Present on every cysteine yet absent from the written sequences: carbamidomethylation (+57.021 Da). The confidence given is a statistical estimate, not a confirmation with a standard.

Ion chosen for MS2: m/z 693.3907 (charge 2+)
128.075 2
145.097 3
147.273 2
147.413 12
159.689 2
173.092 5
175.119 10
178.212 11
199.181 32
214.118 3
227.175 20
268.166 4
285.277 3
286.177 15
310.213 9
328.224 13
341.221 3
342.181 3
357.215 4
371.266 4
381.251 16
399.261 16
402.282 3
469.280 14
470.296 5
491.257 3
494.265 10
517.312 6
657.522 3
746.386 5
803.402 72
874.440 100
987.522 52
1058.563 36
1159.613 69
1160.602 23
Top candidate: LITALAGNDDVKR, 99%
PTMs: none | Calculated mass: 1384.7674 Da | Precursor mass error: -0.4 ppm | Matched intensity: 85% | Bonds covered: 9 of 12 | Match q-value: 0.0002
Fragment annotation: y1 at 175.119 | y3 at 402.282 | y4 at 517.312 | y6 at 746.386 | y7 at 803.402 | y8 at 874.440 | y9 at 987.522 | y9^2+ at 494.265 | y10 at 1058.563 | y11 at 1159.613 | b2 at 227.175 | b3 at 328.224 | b4 at 399.261 | b3-18 at 310.213 | b4-18 at 381.251 | a2 at 199.181 | a4 at 371.266 | TA-28 internal at 145.097 | TA internal at 173.092 | ITA-18 internal at 268.166 | ITA internal at 286.177 | TALA internal at 357.215

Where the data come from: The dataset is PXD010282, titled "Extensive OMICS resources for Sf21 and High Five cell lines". Species listed for the study: Spodoptera frugiperda and Trichoplusia ni. Recorded for this sample: strain: High Five; material: cells; extract: tryptic peptides, high pH reversed-phase prefractionated; method: MaxQuant Andromeda peak list, HCD FTMS. Peptides were generated by digestion with trypsin. Where isotope peaks gave a fragment's charge, it was converted to its singly charged m/z.